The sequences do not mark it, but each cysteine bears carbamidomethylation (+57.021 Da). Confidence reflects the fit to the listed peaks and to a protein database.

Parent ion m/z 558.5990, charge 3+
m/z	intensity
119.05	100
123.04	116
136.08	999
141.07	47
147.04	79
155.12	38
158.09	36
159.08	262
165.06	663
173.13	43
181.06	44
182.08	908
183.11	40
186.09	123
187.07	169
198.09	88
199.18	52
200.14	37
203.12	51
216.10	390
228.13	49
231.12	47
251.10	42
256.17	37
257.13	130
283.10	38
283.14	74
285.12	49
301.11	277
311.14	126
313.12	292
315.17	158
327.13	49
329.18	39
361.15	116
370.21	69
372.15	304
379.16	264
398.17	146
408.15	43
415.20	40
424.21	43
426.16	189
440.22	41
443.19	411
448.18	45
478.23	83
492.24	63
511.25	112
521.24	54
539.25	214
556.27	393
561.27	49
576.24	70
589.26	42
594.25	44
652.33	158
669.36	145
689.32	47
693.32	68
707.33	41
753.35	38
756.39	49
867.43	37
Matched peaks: imm Y 136.08 | int(AN-CO) 158.09 | a(2) 159.08 | y(1) 182.08 | int(AN) 186.09 | b(2) 187.07 | int(SQ-H2O) 198.09 | int(QV-CO) 200.14 | int(VM-CO) 203.12 | int(SQ) 216.10 | int(QV) 228.13 | int(VM) 231.12 | int(YS) 251.10 | int(AAL) 256.17 | int(ANA) 257.13 | b(3)-H2O 283.10 | b(3) 301.11 | y(2) 313.12 | int(SQV) 315.17 | int(LSQ) 329.18 | int(SQY-H2O) 361.15 | int(NAAL) 370.21 | b(4) 372.15 | int(SQY) 379.16 | a(5) 415.20 | b(5)-NH3 426.16 | b(5) 443.19 | int(YSQV) 478.23 | int(LSQY) 492.24 | b(6)-NH3 539.25 | b(6) 556.27 | b(7)-NH3 652.33 | b(7) 669.36 | b(8) 756.39
Proposed peptide: DANAALLSQYSQVMY - almost certain
Theoretical neutral mass: 1672.7767 Da
Precursor mass error: -0.9 ppm
Cleavages seen: 9 of 14
Protein match: Uncharacterized protein (SMACR_05559, A0A8S8ZTV1)
Protein positions: 105-119
Precursor neutral mass: 1672.775 Da
Termini: one end was not made by the enzyme

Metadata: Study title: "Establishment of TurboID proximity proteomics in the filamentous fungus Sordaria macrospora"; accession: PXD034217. Species: Sordaria macrospora. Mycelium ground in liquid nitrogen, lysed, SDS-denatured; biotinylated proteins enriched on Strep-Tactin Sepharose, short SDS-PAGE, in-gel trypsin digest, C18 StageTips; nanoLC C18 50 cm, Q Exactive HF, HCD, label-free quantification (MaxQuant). Protease for the digest: trypsin. The instrument was Q Exactive HF. Fragment peaks have been charge-reduced to 1+ wherever their charge could be determined.